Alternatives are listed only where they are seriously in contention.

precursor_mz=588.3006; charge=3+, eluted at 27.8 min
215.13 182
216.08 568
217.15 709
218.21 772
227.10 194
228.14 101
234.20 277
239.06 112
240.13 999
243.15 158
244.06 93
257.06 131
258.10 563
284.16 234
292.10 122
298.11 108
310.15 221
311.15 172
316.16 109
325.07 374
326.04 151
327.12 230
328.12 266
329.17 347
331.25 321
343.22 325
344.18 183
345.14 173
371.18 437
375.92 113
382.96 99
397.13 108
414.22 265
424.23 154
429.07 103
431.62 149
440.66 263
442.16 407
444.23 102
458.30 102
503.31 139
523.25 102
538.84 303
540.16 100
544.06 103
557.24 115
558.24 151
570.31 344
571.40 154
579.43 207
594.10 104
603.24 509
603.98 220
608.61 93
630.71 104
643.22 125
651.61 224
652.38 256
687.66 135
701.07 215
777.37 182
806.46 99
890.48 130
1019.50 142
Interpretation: YKKDEILEGEPVQQS
ID confidence: 0.99
Monoisotopic mass: 1761.8785 Da
Explained intensity: 13%
Protein match: Stage III sporulation protein D (spoIIID, P15281)
Protein positions: 79-93
Organism: Bacillus subtilis
Interpreted peaks: y2 (234.20), y5 (558.24), b2 (292.10), b6 (777.37), b7 (890.48), b8 (1019.50), b9^2 (538.84), b10^2 (603.24), y4-NH3 (444.23)

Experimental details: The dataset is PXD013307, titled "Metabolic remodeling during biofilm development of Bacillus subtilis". Species: Bacillus subtilis subsp. subtilis NCIB 3610 = ATCC 6051 = DSM 10. Protease for the digest: trypsin. Fragmentation type: HCD. Fragment tolerance: 0.5 m/z.